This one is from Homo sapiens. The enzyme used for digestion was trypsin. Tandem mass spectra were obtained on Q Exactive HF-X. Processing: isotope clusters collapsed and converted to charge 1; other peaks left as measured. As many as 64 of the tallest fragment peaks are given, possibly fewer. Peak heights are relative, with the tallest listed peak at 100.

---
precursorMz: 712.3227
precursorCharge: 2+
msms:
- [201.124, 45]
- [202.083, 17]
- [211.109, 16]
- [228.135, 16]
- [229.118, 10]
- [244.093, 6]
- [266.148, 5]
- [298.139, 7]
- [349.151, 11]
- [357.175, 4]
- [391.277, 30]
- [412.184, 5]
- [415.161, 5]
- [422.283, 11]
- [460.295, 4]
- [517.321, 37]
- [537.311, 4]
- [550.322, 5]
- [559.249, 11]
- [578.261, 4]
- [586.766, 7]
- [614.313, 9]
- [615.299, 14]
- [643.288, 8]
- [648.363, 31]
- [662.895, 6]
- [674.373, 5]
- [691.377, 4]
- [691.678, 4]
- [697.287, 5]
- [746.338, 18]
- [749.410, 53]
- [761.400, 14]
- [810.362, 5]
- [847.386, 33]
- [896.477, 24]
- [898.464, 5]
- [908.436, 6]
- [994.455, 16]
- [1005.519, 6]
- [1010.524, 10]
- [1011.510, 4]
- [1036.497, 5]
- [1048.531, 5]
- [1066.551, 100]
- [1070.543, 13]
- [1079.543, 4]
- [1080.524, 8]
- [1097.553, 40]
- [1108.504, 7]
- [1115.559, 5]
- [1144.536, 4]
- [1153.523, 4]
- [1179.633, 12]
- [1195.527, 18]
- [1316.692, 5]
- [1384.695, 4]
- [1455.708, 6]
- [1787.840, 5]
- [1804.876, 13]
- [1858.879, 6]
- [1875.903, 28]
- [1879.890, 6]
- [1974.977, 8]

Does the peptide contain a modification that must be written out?
Yes. Present: phosphorylation on S9 and a heavy SILAC label on R12.

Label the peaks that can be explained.
391.277 is y3 +PLR[+6.0201]; 615.299 is y5 +GS[+79.9663]; 746.338 is y6 +M; 847.386 is y7 +T; 994.455 is y8 +F; 1108.504 is y9 +N; 1195.527 is y10 +S; 229.118 is b2 +EV; 460.295 is y4-H3PO4; 517.321 is y5-H3PO4; 648.363 is y6-H3PO4; 749.410 is y7-H3PO4; 896.477 is y8-H3PO4; 1010.524 is y9-H3PO4; 1097.553 is y10-H3PO4; 211.109 is b2-H2O; 298.139 is b3-H2O; 412.184 is b4-H2O; 559.249 is b5-H2O; 201.124 is a2; 202.083 is internal-SN; 349.151 is internal-SNF; 1011.510 is y9-H3PO4+i

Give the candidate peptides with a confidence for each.
- EVSNFTMGS[+79.9663]PLR[+6.0201]	very high

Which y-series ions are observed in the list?
y3, y5, y6, y7, y8, y9 and y10.

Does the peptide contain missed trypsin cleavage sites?
Zero missed sites.

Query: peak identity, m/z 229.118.
At m/z 229.118 the ion is b2, which denotes the first 2 residues (EV), charge 1+.

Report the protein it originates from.
Transcription regulator protein BACH2 (BACH2, Q9BYV9), residues 401 to 412.